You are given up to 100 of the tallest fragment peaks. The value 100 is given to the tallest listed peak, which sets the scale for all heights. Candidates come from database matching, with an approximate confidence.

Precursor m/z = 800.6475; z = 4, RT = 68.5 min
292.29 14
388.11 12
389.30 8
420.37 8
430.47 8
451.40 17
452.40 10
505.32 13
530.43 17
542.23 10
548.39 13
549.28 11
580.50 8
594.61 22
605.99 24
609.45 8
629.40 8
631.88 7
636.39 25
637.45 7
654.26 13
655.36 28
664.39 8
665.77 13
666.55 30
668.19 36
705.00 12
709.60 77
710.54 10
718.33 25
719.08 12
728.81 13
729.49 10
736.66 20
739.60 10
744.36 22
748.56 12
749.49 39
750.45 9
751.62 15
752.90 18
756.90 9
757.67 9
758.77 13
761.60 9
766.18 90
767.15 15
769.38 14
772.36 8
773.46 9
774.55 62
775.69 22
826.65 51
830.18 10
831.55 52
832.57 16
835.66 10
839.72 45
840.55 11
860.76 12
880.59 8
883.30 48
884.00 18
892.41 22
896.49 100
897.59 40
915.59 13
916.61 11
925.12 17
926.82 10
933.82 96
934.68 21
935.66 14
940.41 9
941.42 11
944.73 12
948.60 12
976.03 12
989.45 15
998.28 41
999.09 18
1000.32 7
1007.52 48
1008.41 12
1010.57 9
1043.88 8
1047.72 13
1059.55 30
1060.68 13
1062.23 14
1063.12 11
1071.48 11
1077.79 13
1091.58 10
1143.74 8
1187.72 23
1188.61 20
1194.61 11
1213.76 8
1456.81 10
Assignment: [iTRAQ8plex]-DSEIFYQFTSFLSPGVIYHC[Carbamidomethyl]DLTR
Certainty: 0.99
Could also be: none
Calculated monoisotopic mass: 3198.5639 Da
Error: -0.9 ppm
Explained intensity: 36%
Observed mass: 3198.561 Da
Residues whose order the peaks leave open: S2-E3, S13-H19, C20-D21, L22-R24
Peak annotations: y3 389.30 | b1 420.37 | b3 636.39 | b3 13C 637.45 | y5 664.39 | y12^2+ 709.60 | b4 749.49 | b4 13C 750.45 | y13^2+ 766.18 | y14^2+ 839.72 | y15^2+ 883.30 | b5 896.49 | b5 13C 897.59 | y16^2+ 933.82 | b6 1059.55 | b6 13C 1060.68 | b16^2+ or y18-H2O^2+ 1062.23 | y19-H2O^2+ 1143.74 | b7 1187.72 | b7 13C 1188.61

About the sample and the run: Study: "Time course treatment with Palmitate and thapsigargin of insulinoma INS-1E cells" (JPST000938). Sample species: Rattus rattus. Conditions of this sample: material: INS-1E insulinoma cells; strain: INS-1E. For digestion, trypsin was used. These are CID spectra acquired on LTQ Orbitrap Velos. Fragment masses are of low resolution, good to about 0.5 m/z.